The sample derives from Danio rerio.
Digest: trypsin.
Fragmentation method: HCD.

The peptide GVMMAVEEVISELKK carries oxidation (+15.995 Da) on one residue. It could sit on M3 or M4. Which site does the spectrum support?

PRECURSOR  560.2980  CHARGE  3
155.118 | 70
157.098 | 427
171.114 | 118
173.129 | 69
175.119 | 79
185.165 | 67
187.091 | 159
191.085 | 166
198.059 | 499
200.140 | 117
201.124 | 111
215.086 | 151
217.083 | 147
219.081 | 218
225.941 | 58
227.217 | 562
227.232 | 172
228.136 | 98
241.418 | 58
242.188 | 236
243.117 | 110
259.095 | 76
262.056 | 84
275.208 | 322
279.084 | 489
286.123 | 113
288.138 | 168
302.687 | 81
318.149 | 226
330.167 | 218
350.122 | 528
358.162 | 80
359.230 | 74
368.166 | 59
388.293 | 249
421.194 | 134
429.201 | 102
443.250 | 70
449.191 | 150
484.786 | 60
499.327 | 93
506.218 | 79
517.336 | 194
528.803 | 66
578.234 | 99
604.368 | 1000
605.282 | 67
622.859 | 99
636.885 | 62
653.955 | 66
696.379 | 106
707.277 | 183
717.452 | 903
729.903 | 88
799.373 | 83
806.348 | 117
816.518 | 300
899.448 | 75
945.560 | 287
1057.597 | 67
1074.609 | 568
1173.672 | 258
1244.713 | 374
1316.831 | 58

The evidence from b3 at 288.138 and y12++ at 696.379 fits M4 and not M3. The position is M4, as in GVMM[+15.9949]AVEEVISELKK.

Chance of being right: 0.98
Peak identities: {"157.098": "b2", "171.114": "int AV", "173.129": "int IS-CO", "191.085": "int M[+15.9949]A-CO", "201.124": "int IS", "217.083": "int SE", "219.081": "int M[+15.9949]A", "242.188": "int LK", "259.095": "int EE", "275.208": "y2", "279.084": "int MM[+15.9949]", "288.138": "b3", "302.687": "y5++", "318.149": "int M[+15.9949]AV", "330.167": "int ISE", "350.122": "int MM[+15.9949]A", "358.162": "int VEE", "359.230": "y6++", "388.293": "y3", "429.201": "int AVEE", "443.250": "int ISEL", "449.191": "int VMM[+15.9949]A", "499.327": "y4-H2O", "517.336": "y4", "528.803": "y9-H2O++", "604.368": "y5", "605.282": "b6", "622.859": "y11++", "696.379": "y12++", "717.452": "y6", "799.373": "b8-CH4SO", "816.518": "y7", "945.560": "y8", "1074.609": "y9", "1173.672": "y10", "1244.713": "y11"}